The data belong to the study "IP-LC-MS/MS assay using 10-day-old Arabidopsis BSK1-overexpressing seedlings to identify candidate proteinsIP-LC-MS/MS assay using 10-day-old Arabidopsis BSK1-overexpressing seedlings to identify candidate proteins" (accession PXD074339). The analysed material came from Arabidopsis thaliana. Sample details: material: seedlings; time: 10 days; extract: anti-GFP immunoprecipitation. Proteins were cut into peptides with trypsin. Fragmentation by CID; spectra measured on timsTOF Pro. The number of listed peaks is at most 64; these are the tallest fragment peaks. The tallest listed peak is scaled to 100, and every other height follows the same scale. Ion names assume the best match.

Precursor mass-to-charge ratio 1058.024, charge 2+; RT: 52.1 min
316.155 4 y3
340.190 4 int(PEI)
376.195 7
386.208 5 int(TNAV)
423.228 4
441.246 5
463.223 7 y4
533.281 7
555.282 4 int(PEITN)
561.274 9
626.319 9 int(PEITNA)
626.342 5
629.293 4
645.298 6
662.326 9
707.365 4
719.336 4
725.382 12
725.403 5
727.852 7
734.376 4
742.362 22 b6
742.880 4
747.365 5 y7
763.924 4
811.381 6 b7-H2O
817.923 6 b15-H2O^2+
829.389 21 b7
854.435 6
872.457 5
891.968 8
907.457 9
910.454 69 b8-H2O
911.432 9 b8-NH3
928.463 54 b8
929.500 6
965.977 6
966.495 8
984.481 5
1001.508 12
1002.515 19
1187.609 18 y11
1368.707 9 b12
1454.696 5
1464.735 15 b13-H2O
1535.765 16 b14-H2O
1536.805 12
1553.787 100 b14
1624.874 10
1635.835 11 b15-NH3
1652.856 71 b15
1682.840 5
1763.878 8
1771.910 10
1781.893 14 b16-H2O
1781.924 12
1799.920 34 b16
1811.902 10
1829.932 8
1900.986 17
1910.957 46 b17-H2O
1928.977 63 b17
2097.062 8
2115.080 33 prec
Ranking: {"AYHEQLSVPEITNAVFEPA": 0.90}
Molecular formula: C96H143N23O31
Calculated monoisotopic mass: 2114.0320 Da
Share of listed intensity explained: 69%
Cleavages seen: 8 of 18
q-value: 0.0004
Measured neutral mass: 2114.033 Da
Specificity: one end was not made by the enzyme
Residues whose order the peaks leave open: A1-L6, P9-T12, N13-A14, P18-A19